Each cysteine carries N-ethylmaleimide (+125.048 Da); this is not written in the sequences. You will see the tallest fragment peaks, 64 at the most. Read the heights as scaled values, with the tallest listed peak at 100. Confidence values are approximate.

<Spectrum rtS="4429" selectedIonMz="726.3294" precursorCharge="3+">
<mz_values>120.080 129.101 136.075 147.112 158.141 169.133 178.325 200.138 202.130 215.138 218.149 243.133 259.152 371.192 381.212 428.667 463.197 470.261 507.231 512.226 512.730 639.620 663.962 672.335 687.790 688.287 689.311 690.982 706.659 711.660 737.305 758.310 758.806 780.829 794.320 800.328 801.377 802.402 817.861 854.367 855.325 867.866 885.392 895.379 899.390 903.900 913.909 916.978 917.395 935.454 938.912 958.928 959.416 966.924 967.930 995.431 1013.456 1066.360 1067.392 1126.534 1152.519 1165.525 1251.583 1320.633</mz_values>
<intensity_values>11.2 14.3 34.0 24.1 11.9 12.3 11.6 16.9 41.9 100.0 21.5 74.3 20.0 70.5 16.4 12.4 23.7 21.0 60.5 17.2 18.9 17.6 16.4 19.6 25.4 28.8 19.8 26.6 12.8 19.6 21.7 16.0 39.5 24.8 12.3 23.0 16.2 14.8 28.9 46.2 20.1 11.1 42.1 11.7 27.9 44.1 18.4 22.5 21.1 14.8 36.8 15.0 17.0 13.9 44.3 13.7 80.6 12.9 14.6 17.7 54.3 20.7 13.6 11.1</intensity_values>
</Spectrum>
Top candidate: none found

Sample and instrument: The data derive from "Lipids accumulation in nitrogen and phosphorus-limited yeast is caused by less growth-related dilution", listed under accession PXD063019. Organisms in this study: Yarrowia lipolytica and Rhodotorula toruloides. The sample: strain: IFO0880; material: cells; method: label-free data-dependent acquisition, Orbitrap Fusion Lumos. Digestion was done with trypsin. Dissociation method: HCD.